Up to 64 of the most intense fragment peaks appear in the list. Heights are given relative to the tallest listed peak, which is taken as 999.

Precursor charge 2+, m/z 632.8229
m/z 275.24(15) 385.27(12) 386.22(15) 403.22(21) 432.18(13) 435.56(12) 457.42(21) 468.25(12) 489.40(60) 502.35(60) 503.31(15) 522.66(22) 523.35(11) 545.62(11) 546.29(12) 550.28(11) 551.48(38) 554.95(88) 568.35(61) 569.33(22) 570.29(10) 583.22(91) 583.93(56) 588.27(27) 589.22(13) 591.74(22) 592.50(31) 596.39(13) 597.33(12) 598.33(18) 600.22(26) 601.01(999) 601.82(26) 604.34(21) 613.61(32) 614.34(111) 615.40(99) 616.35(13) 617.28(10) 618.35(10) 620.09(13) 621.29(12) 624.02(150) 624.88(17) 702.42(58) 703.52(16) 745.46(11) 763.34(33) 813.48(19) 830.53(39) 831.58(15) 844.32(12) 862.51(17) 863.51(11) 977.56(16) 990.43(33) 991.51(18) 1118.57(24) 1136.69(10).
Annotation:
403.22  y_3 +QKK
502.35  y_4 +V
702.42  y_6 +AE
830.53  y_7 +Q
489.40  y_8(2+) +M(+15.99)
554.95  y_9(2+) +M
583.22  y_10(2+) +G
763.34  b_7
990.43  b_9 +VQ
1118.57  b_10 +K
614.34  y_5-17
624.02  precursor-18(2+)
503.31  y_4 M+1
703.52  y_6 M+1
831.58  y_7 M+1
991.51  b_9 M+1
Top candidate: VGMM(+15.99)QAEVQKK
Conf.: 0.95
Mods: oxidation on M4
Theoretical neutral mass: 1263.6315 Da
Matched intensity: 31%
Neutral mass: 1263.631 Da
Residues whose order the peaks leave open: A6-E7

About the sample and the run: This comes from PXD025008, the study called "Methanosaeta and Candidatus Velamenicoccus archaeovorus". Conditions of this sample: run type: fraction series; organism: Methanosaeta and Candidatus Velamenicoccus archaeovorus (enrichment culture); material: cells; medium: methanogenic medium with limonene as carbon source; fraction: gel slice 10. Protease: trypsin. Instrument = LTQ Orbitrap Velos; fragmentation = CID. Low-resolution MS/MS; allow 0.5 m/z on fragment masses.